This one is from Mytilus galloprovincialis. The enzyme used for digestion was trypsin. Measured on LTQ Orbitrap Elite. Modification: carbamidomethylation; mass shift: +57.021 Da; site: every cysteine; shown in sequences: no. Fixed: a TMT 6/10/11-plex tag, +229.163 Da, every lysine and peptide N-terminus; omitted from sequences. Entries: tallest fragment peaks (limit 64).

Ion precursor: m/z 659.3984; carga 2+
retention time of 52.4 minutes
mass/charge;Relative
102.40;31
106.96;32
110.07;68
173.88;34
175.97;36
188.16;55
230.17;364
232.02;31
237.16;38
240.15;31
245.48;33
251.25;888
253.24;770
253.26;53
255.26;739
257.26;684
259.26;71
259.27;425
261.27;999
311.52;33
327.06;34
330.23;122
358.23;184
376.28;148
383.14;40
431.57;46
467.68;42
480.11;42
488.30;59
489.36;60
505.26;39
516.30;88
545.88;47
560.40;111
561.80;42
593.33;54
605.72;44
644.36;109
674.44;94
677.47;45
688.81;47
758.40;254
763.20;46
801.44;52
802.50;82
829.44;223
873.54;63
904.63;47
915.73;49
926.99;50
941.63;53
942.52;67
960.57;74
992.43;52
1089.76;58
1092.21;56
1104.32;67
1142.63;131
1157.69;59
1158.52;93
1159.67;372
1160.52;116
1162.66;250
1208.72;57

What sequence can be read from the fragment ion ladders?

The precursor has m/z 659.3984 and charge 2+, which gives a neutral mass of 1316.782 Da.

y ladder (C-terminus first), start = water + proton (19.018):
y1 376.28: +357.26 = K(+229.16)
y2 489.36: +113.08 = L/I
y3 560.40: +71.04 = A
y4 674.44: +114.04 = N
y5 802.50: +128.06 = Q
y6 873.54: +71.04 = A
y7 960.57: +87.03 = S
Delta mass, final y ion to intact peptide (MH+): 357.22 = Q with the terminal +229.16

Here is the b series, read from the N-terminus and starting from a proton (1.007):
b1 358.23: +357.22 = Q with the terminal +229.16
b3 516.30: +158.07 = a gap that could be A + S, or G + T
b4 644.36: +128.06 = Q
b5 758.40: +114.04 = N
b6 829.44: +71.04 = A
b7 942.52: +113.08 = L/I
Difference between MH+ less water and the last b ion: 357.26 = K(+229.16)

The spectrum is assigned to QSAQNAIK, calculated mass 1316.782 Da. Telling L from I takes more than these masses.

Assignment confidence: 99%
Interpreted peaks:
230.17 intact tag
758.40 b5
829.44 b6
358.23 b1
376.28 y1
330.23 a1
560.40 y3
644.36 b4
674.44 y4
516.30 b3
802.50 y5
960.57 y7
942.52 b7
873.54 y6
489.36 y2
488.30 a3
801.44 a6